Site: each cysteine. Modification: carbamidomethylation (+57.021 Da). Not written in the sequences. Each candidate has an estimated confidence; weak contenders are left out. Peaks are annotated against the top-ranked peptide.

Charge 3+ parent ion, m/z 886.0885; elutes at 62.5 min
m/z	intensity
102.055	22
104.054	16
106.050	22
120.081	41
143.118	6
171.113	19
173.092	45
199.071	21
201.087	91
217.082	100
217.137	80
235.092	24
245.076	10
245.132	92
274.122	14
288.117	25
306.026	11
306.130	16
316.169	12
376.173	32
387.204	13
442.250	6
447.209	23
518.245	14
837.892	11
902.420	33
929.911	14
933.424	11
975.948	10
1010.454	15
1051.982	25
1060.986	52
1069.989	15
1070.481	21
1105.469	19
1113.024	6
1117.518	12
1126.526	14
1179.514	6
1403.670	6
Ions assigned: y1 +S = 106.050, y2 +E = 235.092, y3 +A = 306.130, b2 +ML = 245.132, b3 +M = 376.173, b4 +A = 447.209, b5 +A = 518.245, b9 = 933.424, b11 +GD = 1105.469, b14 +GKI = 1403.670, b17²⁺ +GVD = 837.892, b18²⁺ +E = 902.420, b19²⁺ +F = 975.948, b21²⁺ +ST = 1069.989, b22²⁺ +L = 1126.526, y2-H2O = 217.082, y3-H2O = 288.117, b20-H2O²⁺ = 1010.454, b21-H2O²⁺ = 1060.986, b22-H2O²⁺ = 1117.518, a2 = 217.137, int. IG-CO = 143.118, int. IG = 171.113, int. AE-CO = 173.092, int. AE = 201.087, int. DE = 245.076, int. MAA = 274.122, int. LMA = 316.169, int. LMAA = 387.204, E immonium = 102.055, M immonium = 104.054, F immonium = 120.081
Candidates, best first:
  MLMAAGDKDGDGKIGVDEFSTLVAES: 0.99
PTMs: none
Formula: C112H182N28O42S2
Mass error: +1.1 ppm
Cleavages seen: 15 of 25
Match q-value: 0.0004
From protein: Parvalbumin alpha (PVALB, P20472)
Residues: 85-110
Measured neutral mass: 2655.244 Da
Order not shown by the fragments: M1-L2, G6-D9, G10-D11, G12-I14, G15-D17, S20-T21

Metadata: Origin (species): Homo sapiens. Experimental condition: run type: fraction series; material: kidney cortex biopsy, pooled; fraction: gel slice 23. Proteins were digested with trypsin. Instrument for these spectra: Q Exactive HF.